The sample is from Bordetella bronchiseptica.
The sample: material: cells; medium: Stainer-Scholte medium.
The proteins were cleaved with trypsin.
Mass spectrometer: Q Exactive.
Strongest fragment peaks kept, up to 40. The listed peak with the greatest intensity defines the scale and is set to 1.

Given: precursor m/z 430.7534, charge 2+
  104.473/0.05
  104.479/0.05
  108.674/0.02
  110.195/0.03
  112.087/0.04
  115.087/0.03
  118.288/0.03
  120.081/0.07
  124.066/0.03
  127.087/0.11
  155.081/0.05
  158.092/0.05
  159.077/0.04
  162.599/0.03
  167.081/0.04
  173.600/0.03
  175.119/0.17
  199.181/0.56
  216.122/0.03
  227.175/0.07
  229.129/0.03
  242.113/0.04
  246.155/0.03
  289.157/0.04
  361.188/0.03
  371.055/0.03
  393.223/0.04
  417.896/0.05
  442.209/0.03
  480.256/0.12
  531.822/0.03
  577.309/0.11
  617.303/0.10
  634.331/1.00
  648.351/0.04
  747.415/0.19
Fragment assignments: immonium R-NH3 112.087; immonium F 120.081; internal GP-CO 127.087; internal GP 155.081; y1-NH3 158.092; y1 175.119; a2 199.181; b2 227.175; y2-NH3 229.129; internal GPS 242.113; y2 246.155; y5^2 289.157; y3 393.223; y4 480.256; y5 577.309; y6-NH3 617.303; y6 634.331; y7 747.415
Hits: {"IIGPSFAR": "almost certain, 99%"}
Modifications: none; Chemical formula: C40H65N11O10; Calculated mass: 859.4916 Da; Bond coverage: 7 of 7; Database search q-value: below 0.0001; Protein match: Nitrite/sulfite reductase, 4Fe-4S iron-sulfur cluster-binding domain protein (L490_0144, A0ABR4RL92); Position in protein: 514-521; Residues whose order the peaks leave open: none